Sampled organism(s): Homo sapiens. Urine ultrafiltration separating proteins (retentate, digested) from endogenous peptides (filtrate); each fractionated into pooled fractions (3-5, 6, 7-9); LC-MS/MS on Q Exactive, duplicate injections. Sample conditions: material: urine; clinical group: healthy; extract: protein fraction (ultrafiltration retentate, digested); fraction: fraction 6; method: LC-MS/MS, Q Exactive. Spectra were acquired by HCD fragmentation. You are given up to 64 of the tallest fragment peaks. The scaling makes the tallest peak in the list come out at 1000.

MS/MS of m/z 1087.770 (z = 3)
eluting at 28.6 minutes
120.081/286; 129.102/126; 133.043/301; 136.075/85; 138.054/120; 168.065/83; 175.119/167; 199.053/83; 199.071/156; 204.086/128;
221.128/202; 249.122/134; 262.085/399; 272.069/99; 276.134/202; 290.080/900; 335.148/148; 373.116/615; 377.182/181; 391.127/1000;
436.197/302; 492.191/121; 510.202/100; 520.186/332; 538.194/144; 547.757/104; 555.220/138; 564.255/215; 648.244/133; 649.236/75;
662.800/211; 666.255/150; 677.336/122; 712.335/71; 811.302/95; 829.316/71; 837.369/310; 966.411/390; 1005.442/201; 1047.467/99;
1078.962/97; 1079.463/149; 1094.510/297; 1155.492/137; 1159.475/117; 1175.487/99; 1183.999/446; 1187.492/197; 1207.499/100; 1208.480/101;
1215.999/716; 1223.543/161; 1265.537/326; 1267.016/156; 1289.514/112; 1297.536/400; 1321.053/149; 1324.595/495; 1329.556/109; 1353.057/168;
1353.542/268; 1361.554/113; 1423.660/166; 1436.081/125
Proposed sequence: C(+57.02)ETFQYGGC(+57.02)MGN(+0.98)GNNFVTEKEC(+57.02)LQTC(+57.02)R
Certainty: 0.50
Other contenders: C(+57.02)ETFQYGGC(+57.02)MGNGNNFVTEKEC(+57.02)LQTC(+57.02)R at M+1 (0.15); C(+57.02)ETFQYGGC(+57.02)MGNGN(+0.98)NFVTEKEC(+57.02)LQTC(+57.02)R (0.10); C(+57.02)ETFQYGGC(+57.02)MGNGNN(+0.98)FVTEKEC(+57.02)LQTC(+57.02)R (0.10)
Observed mass: 3260.288 Da
Fragment annotation (first sequence):
120.081/286 [imm. F]; 129.102/126 [none]; 133.043/301 [a1]; 136.075/85 [imm. Y]; 138.054/120 [none]; 168.065/83 [none]; 175.119/167 [y1]; 199.053/83 [none]; 199.071/156 [none]; 204.086/128 [none];
221.128/202 [int. TF-CO]; 249.122/134 [int. TF]; 262.085/399 [a2]; 272.069/99 [b2-H2O]; 276.134/202 [int. FQ]; 290.080/900 [b2]; 335.148/148 [y2]; 373.116/615 [b3-H2O]; 377.182/181 [int. TFQ]; 391.127/1000 [b3];
436.197/302 [y3]; 492.191/121 [none]; 510.202/100 [a4]; 520.186/332 [b4-H2O]; 538.194/144 [b4]; 547.757/104 [y8++]; 555.220/138 [none]; 564.255/215 [y4]; 648.244/133 [b5-H2O]; 649.236/75 [none];
662.800/211 [y10++]; 666.255/150 [b5]; 677.336/122 [y5]; 712.335/71 [y11++]; 811.302/95 [b6-H2O]; 829.316/71 [b6]; 837.369/310 [y6]; 966.411/390 [y7]; 1005.442/201 [y17-H2O++]; 1047.467/99 [none];
1078.962/97 [none]; 1079.463/149 [none]; 1094.510/297 [y8]; 1155.492/137 [none]; 1159.475/117 [none]; 1175.487/99 [none]; 1183.999/446 [none]; 1187.492/197 [none]; 1207.499/100 [none]; 1208.480/101 [y21-NH3++];
1215.999/716 [none]; 1223.543/161 [y9]; 1265.537/326 [none]; 1267.016/156 [none]; 1289.514/112 [none]; 1297.536/400 [none]; 1321.053/149 [none]; 1324.595/495 [y10]; 1329.556/109 [none]; 1353.057/168 [none];
1353.542/268 [none]; 1361.554/113 [none]; 1423.660/166 [y11]; 1436.081/125 [none]